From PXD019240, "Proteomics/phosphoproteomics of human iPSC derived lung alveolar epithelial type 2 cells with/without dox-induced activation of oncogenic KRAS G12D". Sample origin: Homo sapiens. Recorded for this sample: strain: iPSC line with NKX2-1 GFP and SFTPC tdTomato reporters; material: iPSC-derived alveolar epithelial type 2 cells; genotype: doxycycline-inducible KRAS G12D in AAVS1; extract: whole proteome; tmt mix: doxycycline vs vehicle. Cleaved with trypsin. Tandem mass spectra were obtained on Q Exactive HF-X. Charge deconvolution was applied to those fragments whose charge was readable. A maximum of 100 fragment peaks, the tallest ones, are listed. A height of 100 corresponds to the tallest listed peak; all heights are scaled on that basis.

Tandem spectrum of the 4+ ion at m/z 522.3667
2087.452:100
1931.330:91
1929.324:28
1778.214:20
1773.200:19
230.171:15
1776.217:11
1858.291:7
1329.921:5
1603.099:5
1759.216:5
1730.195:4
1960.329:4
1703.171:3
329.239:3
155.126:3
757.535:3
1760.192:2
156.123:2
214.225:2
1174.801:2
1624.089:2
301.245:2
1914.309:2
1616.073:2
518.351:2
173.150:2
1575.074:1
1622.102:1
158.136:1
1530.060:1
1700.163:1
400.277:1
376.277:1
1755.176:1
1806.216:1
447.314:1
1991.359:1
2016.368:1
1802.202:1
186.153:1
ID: (tmt)-VAK(tmt)PK(tmt)K(tmt)AAK(tmt) (0.90)
Molecular formula: C83[13C]20H181N18[15N]5O20; Calculated monoisotopic mass: 2085.4376 Da; Mass error: +0.0 ppm; Cleavages seen: 6 of 8; Source protein: Histone H1.2 (H1-2, P16403); Residues the ladder does not order: P4-K6
Annotated peaks: y1 +K(tmt) at 376.277 | y2 +A at 447.314 | y3 +A at 518.351 | y6 +PK(tmt)K(tmt) at 1329.921 | b1 +(tmt)-V at 329.239 | b2 +A at 400.277 | b3 +K(tmt) at 757.535 | a1 at 301.245 | tag ion at 230.171